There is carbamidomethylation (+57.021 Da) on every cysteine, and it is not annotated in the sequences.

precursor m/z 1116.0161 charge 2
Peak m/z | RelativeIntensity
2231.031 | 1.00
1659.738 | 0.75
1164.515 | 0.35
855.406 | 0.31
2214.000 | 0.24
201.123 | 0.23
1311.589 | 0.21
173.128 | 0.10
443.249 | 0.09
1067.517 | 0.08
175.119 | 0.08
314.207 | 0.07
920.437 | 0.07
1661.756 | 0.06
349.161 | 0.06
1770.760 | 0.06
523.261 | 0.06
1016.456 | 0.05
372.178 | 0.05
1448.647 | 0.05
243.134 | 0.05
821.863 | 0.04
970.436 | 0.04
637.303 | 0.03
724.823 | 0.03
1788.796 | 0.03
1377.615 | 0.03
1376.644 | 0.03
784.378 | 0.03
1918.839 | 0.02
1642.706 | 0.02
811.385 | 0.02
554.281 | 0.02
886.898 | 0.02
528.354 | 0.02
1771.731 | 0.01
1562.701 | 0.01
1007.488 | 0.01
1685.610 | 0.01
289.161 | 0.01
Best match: TVIEEPNHFGHDAFNSFNR
Reliability: 0.99
Modified residues: none; Calculated monoisotopic mass: 2230.0192 Da; Matched intensity: 89%; Backbone bonds with an ion: 15 of 18; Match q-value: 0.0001; Neutral mass: 2230.018 Da; Order not fixed by the main ion series: T1-V2, G10-H11, S16-F17
Labelled peaks: 2231.031 -> prec; 1659.738 -> y14; 1164.515 -> y10; 855.406 -> y7; 201.123 -> b2; 1311.589 -> y11; 173.128 -> a2; 443.249 -> b4; 1067.517 -> b9; 175.119 -> y1; 314.207 -> b3; 920.437 -> b8; 349.161 -> internal-PNH; 1770.760 -> y15-18; 523.261 -> y4; 372.178 -> internal-IEE; 1448.647 -> y12; 243.134 -> internal-IE; 821.863 -> y14-17^2; 970.436 -> y8; 637.303 -> y5; 724.823 -> y12^2; 1788.796 -> y15; 784.378 -> y6; 1642.706 -> y14-17; 554.281 -> b5-18; 1771.731 -> y15-17; 1562.701 -> y13; 289.161 -> y2

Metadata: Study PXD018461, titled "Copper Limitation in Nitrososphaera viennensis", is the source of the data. Organism(s): Nitrososphaera viennensis EN76. Conditions of this sample: strain: EN76; material: cells; treatment: copper limitation (TETA chelator); time: 13 days; extract: TRIzol protein extract. Peptides were produced with trypsin as the protease. The mass spectrometer used for acquisition was Q Exactive Plus. Fragment peaks have been charge-reduced to 1+ wherever their charge could be determined.